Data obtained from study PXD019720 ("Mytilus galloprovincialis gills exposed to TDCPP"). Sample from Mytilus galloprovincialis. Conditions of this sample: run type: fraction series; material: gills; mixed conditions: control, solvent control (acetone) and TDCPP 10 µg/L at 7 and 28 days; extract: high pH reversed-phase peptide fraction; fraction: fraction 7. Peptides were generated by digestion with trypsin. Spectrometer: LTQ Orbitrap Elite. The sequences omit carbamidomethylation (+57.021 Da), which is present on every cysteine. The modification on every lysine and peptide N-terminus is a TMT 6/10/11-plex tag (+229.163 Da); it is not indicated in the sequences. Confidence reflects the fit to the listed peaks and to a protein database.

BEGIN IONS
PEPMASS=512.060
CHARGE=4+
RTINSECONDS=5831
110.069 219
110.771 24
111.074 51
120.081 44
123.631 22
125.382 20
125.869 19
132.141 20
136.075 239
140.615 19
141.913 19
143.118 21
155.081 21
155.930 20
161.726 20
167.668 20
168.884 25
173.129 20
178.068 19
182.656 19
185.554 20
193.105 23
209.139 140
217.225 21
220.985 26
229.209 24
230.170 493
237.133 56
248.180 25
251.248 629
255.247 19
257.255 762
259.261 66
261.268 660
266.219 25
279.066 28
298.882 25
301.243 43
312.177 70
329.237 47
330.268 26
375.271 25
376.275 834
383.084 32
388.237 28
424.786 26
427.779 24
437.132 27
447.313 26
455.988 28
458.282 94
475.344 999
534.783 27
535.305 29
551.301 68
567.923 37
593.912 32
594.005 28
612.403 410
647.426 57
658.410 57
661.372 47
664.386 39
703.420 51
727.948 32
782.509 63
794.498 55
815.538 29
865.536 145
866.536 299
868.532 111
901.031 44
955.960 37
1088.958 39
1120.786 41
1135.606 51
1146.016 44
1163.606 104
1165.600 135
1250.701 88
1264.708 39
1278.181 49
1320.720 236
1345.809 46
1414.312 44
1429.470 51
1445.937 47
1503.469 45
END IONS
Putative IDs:
* VEKPGMYGIHVK (99%)
Elemental formula: C86[13C]12H160N19[15N]3O22S | Calculated mass: 2044.2112 Da | Explained intensity: 39% | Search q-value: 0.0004 | Source protein: Filamin (MGAL_10B076693, A0A8B6H907) | Position in protein: 513-524 | Taxon: Mytilus galloprovincialis | Residues the ladder does not order: P4-Y7, G8-I9
Explained peaks: 376.28 = y_1 +K, 475.34 = y_2 +V, 612.40 = y_3 +H, 782.51 = y_5 +GI, 329.24 = b_1 +V, 458.28 = b_2 +E, 815.54 = b_3 +K, 301.24 = a_1, 110.07 = imm(H), 136.08 = imm(Y), 230.17 = intact tag